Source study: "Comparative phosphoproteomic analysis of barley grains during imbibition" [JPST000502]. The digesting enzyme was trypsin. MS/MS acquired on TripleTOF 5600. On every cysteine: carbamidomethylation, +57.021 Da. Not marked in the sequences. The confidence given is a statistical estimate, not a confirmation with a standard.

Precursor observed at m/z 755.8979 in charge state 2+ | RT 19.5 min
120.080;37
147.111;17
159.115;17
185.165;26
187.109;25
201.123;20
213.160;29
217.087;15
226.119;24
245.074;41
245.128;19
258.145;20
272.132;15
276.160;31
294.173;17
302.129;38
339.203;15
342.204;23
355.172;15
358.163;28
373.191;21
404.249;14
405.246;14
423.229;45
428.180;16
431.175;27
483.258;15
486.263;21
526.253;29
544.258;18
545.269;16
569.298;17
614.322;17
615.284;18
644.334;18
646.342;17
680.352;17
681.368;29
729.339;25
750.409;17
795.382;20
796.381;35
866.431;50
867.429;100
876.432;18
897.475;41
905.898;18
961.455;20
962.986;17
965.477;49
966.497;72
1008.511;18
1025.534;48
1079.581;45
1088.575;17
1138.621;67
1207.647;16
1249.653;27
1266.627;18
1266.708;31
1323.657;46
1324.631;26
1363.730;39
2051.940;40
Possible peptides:
  FPQIQFDLVFEK	confident, 99%
Chemical formula: C74H107N15O19
Monoisotopic mass: 1509.7868 Da
Bond coverage: 10 of 11
Peak labels:
m/z 147.111: y1
m/z 276.160: y2
m/z 423.229: y3
m/z 750.409: y6
m/z 897.475: y7
m/z 1025.534: y8
m/z 1138.621: y9
m/z 1363.730: y11
m/z 245.128: b2
m/z 373.191: b3
m/z 486.263: b4
m/z 614.322: b5
m/z 876.432: b7
m/z 1088.575: b9
m/z 258.145: y2-H2O
m/z 1008.511: y8-NH3
m/z 1249.653: y10-NH3
m/z 355.172: b3-H2O
m/z 339.203: internal PQI
m/z 120.080: immonium F